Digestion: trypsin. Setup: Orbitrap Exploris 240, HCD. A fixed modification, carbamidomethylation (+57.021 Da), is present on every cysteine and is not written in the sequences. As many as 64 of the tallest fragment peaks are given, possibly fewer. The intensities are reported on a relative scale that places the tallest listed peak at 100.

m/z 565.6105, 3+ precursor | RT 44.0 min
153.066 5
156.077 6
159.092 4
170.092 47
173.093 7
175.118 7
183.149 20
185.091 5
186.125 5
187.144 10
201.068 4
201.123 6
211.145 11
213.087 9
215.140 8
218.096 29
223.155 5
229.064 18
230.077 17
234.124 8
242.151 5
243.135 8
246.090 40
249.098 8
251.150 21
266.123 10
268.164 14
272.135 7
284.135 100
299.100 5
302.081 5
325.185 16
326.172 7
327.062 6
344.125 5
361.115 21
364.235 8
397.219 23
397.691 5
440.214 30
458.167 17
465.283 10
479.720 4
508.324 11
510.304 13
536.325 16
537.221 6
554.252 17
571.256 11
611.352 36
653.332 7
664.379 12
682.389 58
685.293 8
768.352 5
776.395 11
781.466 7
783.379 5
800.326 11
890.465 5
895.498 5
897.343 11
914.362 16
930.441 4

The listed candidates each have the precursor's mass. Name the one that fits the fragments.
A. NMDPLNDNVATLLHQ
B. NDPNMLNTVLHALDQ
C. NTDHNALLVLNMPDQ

Candidate A: NMDPLNDNVATLLHQ. Matched b and y ions per candidate: 14 for A, 2 for B and 1 for C.

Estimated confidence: secure
Ions assigned: 173.093 -> AT internal | 183.149 -> PL-CO internal | 185.091 -> DP-CO internal | 187.144 -> TL-CO internal | 211.145 -> PL internal | 213.087 -> DP internal | 215.140 -> TL internal | 218.096 -> a2 | 223.155 -> LH-CO internal | 229.064 -> b2-NH3 | 230.077 -> ND internal | 246.090 -> b2 | 251.150 -> LH internal | 266.123 -> y2-H2O | 284.135 -> y2 | 325.185 -> PLN internal | 326.172 -> DPL internal | 344.125 -> MDP internal | 361.115 -> b3 | 364.235 -> LLH internal | 397.219 -> y3 | 440.214 -> DPLN internal | 458.167 -> b4 | 465.283 -> TLLH internal | 510.304 -> y4 | 571.256 -> b5 | 611.352 -> y5 | 664.379 -> y6-H2O | 682.389 -> y6 | 685.293 -> b6 | 781.466 -> y7 | 800.326 -> b7 | 895.498 -> y8 | 897.343 -> b8-NH3 | 914.362 -> b8